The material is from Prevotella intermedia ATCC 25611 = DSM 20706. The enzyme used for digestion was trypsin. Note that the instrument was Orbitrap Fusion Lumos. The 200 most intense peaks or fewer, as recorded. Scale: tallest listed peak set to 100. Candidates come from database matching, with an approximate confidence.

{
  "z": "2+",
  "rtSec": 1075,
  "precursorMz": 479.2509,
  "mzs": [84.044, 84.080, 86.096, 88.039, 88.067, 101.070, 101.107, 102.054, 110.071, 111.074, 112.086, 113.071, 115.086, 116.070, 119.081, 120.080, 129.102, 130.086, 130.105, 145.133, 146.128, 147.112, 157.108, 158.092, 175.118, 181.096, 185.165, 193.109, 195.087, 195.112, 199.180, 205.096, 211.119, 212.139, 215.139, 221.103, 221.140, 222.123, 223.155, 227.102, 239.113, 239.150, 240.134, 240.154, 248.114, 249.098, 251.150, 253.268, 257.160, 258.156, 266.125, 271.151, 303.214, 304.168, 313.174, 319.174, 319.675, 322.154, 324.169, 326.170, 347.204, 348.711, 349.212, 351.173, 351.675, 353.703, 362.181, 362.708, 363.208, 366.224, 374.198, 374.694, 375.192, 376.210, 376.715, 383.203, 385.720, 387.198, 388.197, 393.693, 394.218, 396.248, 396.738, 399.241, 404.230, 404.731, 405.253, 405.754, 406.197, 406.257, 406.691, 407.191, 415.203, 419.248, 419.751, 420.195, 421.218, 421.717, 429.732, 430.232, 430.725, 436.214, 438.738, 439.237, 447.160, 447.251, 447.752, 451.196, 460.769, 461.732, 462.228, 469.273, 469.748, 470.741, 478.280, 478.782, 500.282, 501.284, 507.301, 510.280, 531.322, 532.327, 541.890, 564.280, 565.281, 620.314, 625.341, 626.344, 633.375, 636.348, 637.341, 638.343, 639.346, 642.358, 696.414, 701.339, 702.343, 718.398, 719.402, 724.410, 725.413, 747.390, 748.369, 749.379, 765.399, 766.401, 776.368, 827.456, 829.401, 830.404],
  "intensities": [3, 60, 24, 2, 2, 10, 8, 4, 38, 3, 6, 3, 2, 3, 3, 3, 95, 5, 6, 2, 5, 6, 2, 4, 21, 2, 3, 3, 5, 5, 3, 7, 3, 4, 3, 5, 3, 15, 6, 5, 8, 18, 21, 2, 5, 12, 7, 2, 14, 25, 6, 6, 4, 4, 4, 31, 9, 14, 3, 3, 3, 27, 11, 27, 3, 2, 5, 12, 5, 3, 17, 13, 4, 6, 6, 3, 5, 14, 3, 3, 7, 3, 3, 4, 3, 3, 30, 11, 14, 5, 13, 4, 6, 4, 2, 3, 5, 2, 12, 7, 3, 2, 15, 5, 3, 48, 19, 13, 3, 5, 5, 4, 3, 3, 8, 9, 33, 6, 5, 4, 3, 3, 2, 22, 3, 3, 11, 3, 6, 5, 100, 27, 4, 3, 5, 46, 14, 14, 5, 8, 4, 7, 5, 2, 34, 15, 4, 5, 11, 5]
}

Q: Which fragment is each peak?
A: 175.118 y1 +R | 322.154 y2 +M[+15.9949] | 451.196 y3 +E | 564.280 y4 +I | 701.339 y5 +H | 351.173 y5^2+ | 829.401 y6 +Q | 415.203 y6^2+ | 257.160 b2 +KQ | 394.218 b3 +H | 507.301 b4 +I | 636.348 b5 +E | 157.108 y1-H2O | 158.092 y1-NH3 | 258.156 y2-CH4SO | 387.198 y3-CH4SO | 500.282 y4-CH4SO | 637.341 y5-CH4SO | 319.174 y5-CH4SO^2+ | 765.399 y6-CH4SO | 383.203 y6-CH4SO^2+ | 406.197 y6-H2O^2+ | 406.691 y6-NH3^2+ | 239.150 b2-H2O | 240.134 b2-NH3 | 376.210 b3-H2O | 101.107 a1 | 366.224 a3 | 447.251 precursor-CH4SO^2+ | 470.741 precursor-NH3^2+ | 84.044 immonium E-H2O | 84.080 immonium K-NH3 | 86.096 immonium L/I | 101.070 immonium Q | 102.054 immonium E | 110.071 immonium H | 112.086 immonium R-NH3 | 111.074 immonium H iso1 | 240.154 b2-H2O iso1 | 319.675 y5-CH4SO^2+ iso1 | 351.675 y5^2+ iso1 | 407.191 y6-NH3^2+ iso1 | 447.752 precursor-CH4SO^2+ iso1 | 501.284 y4-CH4SO iso1 | 565.281 y4 iso1 | 638.343 y5-CH4SO iso1 | 639.346 y5-CH4SO iso2 | 702.343 y5 iso1 | 766.401 y6-CH4SO iso1 | 830.404 y6 iso1

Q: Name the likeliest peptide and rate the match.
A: KQHIEM[+15.9949]R, probability 99%

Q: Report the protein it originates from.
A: Phosphoglucomutase (PIOMA14_II_0795, A0A0S3UPC1), residues 410 to 416 (not unique: other genes encoding it, 8).

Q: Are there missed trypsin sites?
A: 1 missed, following K1.

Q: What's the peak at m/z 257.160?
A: Peak m/z 257.160 -> b2: the first 2 residues (KQ), charge 1+.